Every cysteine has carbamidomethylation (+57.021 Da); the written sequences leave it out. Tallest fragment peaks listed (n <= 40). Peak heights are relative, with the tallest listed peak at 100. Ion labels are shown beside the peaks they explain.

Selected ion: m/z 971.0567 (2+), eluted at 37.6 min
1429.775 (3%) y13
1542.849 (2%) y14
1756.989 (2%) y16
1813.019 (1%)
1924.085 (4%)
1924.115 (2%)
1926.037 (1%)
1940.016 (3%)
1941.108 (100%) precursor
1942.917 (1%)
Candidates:
1) AITILAENKDKLDALANK | weak, 60%
Measured neutral mass: 1940.099 Da

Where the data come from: Sample source (organism): Chryseobacterium nematophagum. Conditions of this sample: material: culture supernatant (secreted proteins); time: overnight culture; extract: TCA precipitation. Protease for the digest: trypsin. Instrument of acquisition: timsTOF HT.